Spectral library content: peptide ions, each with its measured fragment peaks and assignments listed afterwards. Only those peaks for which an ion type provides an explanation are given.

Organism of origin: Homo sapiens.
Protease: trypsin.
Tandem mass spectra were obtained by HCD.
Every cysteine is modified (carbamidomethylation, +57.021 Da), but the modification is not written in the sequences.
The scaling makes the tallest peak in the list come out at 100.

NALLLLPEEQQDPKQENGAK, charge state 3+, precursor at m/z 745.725
```text
'1597.741','12' <y14>
'1242.605','3' <y11>
'1097.521','3' <y10-NH3>
'1025.544','2' <y18++>
'986.489','4' <y9>
'968.996','4' <y17++>
'912.463','11' <y16++>
'871.462','42' <y8>
'855.916','29' <y15++>
'854.444','3' <y8-NH3>
'799.375','100' <y14++>
'790.864','17' <y14-NH3++>
'686.829','4' <y12++ 13C>
'686.330','3' <y12++>
'612.261','4' <internal PEEQQ>
'525.340','10' <b5>
'518.253','3' <y5>
'508.311','4' <b5-NH3>
'484.202','3' <internal PEEQ>
'412.255','25' <b4>
'411.298','2' <internal ALLL>
'395.229','8' <b4-NH3>
'389.216','4' <y4>
'356.143','5' <internal PEE>
'340.259','11' <internal LLL>
'299.171','65' <b3>
'298.212','3' <internal ALL>
'282.144','3' <b3-NH3>
'281.160','4' <b3-H2O>
'271.176','10' <a3>
'227.175','14' <internal LL>
'227.103','10' <internal PE>
'201.123','4' <y2-NH3>
'199.180','14' <internal LL-CO>
'186.087','23' <b2>
'158.092','15' <a2>
'147.112','5' <y1>
'129.102','12' <y1-H2O>
```
Conf.: confident, 99%